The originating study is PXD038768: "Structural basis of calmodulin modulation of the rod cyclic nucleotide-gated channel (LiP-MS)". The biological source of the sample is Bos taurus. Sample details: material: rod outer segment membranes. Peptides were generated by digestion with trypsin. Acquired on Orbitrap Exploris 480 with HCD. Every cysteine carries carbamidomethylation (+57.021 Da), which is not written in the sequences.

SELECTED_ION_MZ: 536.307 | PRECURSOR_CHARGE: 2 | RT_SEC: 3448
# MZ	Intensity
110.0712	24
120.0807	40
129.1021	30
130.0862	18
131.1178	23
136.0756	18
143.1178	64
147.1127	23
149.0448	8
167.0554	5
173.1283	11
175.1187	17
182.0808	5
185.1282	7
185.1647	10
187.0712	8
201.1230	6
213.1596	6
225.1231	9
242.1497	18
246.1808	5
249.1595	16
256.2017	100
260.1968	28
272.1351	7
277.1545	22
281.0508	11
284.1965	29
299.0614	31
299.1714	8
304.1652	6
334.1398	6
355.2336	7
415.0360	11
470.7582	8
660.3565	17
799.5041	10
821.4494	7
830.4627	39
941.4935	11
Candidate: LQGIGEEVVK (secure)
Modified residues: none
Formula: C47H82N12O16
Calculated monoisotopic mass: 1070.5972 Da
Bonds covered: 5 of 9
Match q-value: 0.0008
Order taken from the database: L1-Q2, G5-V8
Identified fragments: 147.1127 (y1+), 246.1808 (y2+), 660.3565 (y6+), 830.4627 (y8+), 242.1497 (b2+), 299.1714 (b3+), 129.1021 (y1-H2O+), 130.0862 (y1-NH3+), 941.4935 (y9-NH3+), 470.7582 (y9-H2O++), 225.1231 (b2-NH3+)